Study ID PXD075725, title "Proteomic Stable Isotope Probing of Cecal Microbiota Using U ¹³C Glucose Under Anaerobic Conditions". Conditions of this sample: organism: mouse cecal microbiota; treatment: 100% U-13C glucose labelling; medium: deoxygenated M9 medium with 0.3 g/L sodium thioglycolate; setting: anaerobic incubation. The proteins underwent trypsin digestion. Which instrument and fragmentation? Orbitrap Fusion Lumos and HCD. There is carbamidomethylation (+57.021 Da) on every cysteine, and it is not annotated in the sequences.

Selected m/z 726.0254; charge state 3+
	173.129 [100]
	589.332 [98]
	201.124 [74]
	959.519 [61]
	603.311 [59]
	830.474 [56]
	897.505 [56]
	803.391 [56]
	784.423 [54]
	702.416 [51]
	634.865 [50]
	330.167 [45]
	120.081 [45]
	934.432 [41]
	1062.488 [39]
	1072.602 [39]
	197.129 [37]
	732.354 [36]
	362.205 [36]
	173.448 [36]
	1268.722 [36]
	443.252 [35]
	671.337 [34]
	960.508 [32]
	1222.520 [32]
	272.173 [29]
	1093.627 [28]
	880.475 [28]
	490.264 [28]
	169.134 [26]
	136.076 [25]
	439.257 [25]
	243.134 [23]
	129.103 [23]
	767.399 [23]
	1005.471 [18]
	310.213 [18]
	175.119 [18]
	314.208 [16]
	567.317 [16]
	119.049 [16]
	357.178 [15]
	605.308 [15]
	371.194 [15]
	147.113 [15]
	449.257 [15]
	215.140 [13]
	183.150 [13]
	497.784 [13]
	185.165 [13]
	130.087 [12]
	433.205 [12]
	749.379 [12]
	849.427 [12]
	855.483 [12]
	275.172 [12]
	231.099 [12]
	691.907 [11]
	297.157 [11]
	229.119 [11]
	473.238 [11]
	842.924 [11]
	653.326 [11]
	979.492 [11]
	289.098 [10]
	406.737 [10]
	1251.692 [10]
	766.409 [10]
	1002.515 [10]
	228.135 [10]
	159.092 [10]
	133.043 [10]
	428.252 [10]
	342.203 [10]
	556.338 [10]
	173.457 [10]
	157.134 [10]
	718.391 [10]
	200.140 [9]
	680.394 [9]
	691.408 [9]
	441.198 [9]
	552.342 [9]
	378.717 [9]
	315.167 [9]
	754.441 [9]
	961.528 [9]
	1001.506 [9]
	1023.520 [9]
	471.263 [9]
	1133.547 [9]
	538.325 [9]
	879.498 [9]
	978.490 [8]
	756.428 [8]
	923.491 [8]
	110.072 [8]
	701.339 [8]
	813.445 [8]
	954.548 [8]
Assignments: 133.043 -> C(cam) immonium | 173.129 -> a2 | 175.119 -> y1 | 201.124 -> b2 | 289.098 -> int(CGA) | 330.167 -> b3 | 342.203 -> int(ILD) | 371.194 -> int(AEGL) | 433.205 -> y3 | 443.252 -> b4 | 538.325 -> b5-18 | 556.338 -> b5 | 603.311 -> y5 | 732.354 -> y6 | 803.391 -> y7 | 855.483 -> b8 | 934.432 -> y8 | 954.548 -> b9 | 1005.471 -> y9 | 1062.488 -> y10 | 1222.520 -> y11
Peptide call: SIEIILDAVCGAMAEGLEER (confidence 99%)
PTMs: only the fixed ones; Molecular formula: C91H154N24O33S2; Monoisotopic mass: 2175.0552 Da; Precursor mass error: -0.4 ppm; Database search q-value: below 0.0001; Observed mass: 2175.054 Da; Order taken from the database: S1-I2, L6-A8, G16-L17